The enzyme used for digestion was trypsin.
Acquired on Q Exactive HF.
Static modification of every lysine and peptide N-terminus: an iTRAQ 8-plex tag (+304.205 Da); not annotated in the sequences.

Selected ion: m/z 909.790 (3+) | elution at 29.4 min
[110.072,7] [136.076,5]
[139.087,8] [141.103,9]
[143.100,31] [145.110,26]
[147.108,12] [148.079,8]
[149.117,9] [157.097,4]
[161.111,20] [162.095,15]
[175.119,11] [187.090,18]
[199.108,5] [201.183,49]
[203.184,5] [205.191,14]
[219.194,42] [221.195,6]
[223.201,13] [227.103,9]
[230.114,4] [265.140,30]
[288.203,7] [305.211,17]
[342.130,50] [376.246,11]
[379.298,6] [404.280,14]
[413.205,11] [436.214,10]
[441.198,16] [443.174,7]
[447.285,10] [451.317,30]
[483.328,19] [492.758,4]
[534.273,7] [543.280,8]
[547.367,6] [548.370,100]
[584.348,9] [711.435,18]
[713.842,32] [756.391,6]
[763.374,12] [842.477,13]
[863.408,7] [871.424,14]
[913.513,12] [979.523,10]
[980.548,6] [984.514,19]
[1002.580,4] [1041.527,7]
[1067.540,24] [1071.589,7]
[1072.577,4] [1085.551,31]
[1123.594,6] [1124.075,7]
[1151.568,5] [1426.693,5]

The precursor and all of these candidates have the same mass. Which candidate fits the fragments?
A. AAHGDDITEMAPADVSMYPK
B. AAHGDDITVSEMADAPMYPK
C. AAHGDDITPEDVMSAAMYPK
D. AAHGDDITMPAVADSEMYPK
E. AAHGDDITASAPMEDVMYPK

C, namely AAHGDDITPEDVMSAAMYPK. Count of matched b and y ions: 14 for A, 14 for B, 19 for C, 14 for D and 14 for E.

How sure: near certain
Ions assigned:
y1	451.317
y2	548.370
y3	711.435
y4	842.477
y5	913.513
y7	1071.589
b1	376.246
b2	447.285
b3	584.348
b5	756.391
b6	871.424
b6++	436.214
b7	984.514
b7++	492.758
b8	1085.551
b8++	543.280
b11	1426.693
b11++	713.842
b12++	763.374
b8-H2O	1067.540
b8-H2O++	534.273
b14-H2O++	863.408
internal TP	199.108
internal PE	227.103
internal SAA	230.114
internal PED	342.130
internal PEDV	441.198
immonium H	110.072
immonium Y	136.076
tag ion	305.211